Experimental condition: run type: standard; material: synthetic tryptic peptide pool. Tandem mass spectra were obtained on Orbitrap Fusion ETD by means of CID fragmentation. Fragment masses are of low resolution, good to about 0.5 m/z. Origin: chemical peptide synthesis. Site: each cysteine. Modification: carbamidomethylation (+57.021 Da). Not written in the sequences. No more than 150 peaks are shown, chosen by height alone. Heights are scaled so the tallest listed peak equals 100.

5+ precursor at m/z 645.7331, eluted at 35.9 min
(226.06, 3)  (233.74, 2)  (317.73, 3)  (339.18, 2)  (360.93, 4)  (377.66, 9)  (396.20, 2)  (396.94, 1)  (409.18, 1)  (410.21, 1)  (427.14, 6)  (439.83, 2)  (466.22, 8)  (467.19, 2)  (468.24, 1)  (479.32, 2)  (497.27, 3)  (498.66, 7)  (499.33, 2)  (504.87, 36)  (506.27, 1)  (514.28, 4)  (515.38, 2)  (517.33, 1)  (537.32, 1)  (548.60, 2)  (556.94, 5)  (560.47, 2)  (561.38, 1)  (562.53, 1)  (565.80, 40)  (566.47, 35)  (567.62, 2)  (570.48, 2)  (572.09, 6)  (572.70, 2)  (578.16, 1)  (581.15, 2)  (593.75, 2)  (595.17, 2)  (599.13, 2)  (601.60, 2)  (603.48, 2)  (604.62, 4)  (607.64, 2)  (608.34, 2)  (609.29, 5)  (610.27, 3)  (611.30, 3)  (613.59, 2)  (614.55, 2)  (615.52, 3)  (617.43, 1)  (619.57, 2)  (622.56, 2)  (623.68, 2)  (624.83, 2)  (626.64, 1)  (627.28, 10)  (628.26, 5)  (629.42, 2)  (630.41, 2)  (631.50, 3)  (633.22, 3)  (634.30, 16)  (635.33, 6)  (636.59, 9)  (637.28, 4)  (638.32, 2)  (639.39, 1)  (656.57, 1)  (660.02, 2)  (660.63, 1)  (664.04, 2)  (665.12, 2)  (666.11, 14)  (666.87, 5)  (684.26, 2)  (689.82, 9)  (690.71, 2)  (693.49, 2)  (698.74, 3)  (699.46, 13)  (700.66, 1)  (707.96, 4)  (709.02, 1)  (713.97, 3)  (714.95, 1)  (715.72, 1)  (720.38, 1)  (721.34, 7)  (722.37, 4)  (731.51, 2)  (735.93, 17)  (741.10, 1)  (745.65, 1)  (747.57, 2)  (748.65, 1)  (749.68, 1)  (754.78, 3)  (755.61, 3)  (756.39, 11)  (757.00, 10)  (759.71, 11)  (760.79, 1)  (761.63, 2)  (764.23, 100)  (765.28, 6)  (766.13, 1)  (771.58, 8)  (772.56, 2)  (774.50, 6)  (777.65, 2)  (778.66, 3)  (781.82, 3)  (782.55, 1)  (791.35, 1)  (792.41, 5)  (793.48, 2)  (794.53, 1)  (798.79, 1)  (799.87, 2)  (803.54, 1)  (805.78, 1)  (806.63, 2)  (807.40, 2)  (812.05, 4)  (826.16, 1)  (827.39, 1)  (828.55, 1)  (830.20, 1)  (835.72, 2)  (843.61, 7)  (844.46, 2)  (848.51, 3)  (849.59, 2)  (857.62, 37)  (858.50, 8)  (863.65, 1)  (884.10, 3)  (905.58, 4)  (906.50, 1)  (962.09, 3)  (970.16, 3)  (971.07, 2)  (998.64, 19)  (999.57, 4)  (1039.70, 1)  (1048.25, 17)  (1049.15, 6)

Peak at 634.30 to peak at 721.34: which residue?
The spacing of 87.04 matches serine (S), whose residue mass is 87.03.

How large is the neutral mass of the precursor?
3223.629 Da, found by subtracting 1.00728 from the m/z and multiplying the difference by 5.

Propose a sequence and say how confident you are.
TALSNSPHSRYLAEWPQGVPQLASPAPGHR
Reliability: confident, 99%

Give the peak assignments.
  466.22 y4
  634.30 y6
  721.34 y7
  792.41 y8
  565.80 y11^2
  756.39 y15^2
  504.87 y15^3
  764.23 b14^2
  857.62 b15^2
  998.64 b18^2
  666.11 b18^3
  1048.25 b19^2
  467.19 y4 13C
  635.33 y6 13C
  722.37 y7 13C
  793.48 y8 13C

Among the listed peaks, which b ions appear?
b14, b15, b18 and b19.